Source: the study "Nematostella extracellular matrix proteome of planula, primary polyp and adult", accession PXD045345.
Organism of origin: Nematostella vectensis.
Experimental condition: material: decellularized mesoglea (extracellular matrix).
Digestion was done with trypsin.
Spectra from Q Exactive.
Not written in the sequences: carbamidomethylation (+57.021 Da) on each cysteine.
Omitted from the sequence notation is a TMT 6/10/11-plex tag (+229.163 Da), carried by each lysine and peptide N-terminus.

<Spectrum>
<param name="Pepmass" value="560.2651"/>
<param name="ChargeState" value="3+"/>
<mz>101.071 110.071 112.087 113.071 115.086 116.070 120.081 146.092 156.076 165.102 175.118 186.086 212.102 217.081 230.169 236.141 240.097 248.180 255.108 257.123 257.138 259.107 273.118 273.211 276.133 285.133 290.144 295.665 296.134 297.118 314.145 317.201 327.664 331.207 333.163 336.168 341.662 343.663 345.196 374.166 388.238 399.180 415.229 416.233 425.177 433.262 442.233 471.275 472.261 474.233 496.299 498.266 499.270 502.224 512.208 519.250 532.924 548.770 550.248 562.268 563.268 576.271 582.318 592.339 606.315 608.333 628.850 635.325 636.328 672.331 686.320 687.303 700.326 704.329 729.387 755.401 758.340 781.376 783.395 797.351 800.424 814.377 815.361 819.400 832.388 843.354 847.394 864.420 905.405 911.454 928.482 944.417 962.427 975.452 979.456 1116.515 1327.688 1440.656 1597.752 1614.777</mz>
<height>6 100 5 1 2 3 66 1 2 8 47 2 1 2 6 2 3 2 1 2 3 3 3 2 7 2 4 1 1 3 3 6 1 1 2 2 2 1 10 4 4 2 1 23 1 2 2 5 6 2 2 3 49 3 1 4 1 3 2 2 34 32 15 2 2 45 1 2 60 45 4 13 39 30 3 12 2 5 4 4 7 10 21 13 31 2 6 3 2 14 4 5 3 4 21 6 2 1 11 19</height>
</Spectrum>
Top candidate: DAM(ox)HFQQGQTDR (99%)
Theoretical neutral mass: 1677.7732 Da | Mass error: +0.2 ppm | Explained intensity: 77% | Bonds covered: 10 of 11 | Order not fixed by the main ion series: Q9-T10
Annotation: 101.07: immonium Q, 110.07: immonium H, 112.09: immonium R-NH3, 120.08: immonium F, 175.12: y1, 186.09: QG internal, 217.08: TD internal, 230.17: tag ion, 257.12: QQ internal, 257.14: HF-CO internal, 273.12: y2-NH3, 276.13: FQ internal, 285.13: HF internal, 290.14: y2, 314.15: QQG internal, 317.20: a1, 341.66: b4-H2O 2+, 343.66: y6-H2O 2+, 345.20: b1, 374.17: y3-NH3, 388.24: a2, 416.23: b2, 499.27: b3-CH4SO, 502.22: y4-NH3, 519.25: y4, 550.25: y9-NH3 2+, 563.27: b3, 576.27: y5, 636.33: b4-CH4SO, 672.33: a4, 686.32: y6-H2O, 687.30: y6-NH3, 700.33: b4, 704.33: y6, 783.40: b5-CH4SO, 814.38: y7-H2O, 815.36: y7-NH3, 819.40: a5, 832.39: y7, 847.39: b5, 911.45: b6-CH4SO, 962.43: y8-NH3, 975.45: b6, 979.46: y8, 1116.52: y9, 1440.66: b11-CH4SO